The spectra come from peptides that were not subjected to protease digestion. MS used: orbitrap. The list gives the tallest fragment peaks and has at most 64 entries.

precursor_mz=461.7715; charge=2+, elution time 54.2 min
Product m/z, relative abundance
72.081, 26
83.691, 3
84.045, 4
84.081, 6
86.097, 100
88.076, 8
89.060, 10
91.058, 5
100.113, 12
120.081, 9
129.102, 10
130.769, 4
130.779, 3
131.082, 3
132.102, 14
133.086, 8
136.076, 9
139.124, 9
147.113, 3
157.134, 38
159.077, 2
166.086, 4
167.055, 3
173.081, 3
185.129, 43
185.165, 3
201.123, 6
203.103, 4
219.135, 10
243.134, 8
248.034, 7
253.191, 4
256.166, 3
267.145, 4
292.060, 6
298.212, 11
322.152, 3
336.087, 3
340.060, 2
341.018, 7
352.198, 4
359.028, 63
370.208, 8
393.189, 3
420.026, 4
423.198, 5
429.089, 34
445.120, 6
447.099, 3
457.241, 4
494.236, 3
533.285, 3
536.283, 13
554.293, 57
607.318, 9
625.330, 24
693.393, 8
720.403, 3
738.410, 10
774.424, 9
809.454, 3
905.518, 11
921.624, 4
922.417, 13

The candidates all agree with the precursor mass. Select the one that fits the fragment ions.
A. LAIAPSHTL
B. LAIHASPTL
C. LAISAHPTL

It is A, LAIAPSHTL.

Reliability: confident, 99%
Matched peaks:
86.097,L/I immonium
554.293,y5
185.129,b2
157.134,a2
625.330,y6
132.102,y1
536.283,y5-H2O
298.212,b3
738.410,y7
607.318,y6-H2O
370.208,y3
423.198,internal PSHT
352.198,y3-H2O
457.241,y4
322.152,internal PSH
720.403,y7-H2O
393.189,internal APSH
809.454,y8
256.166,internal AIA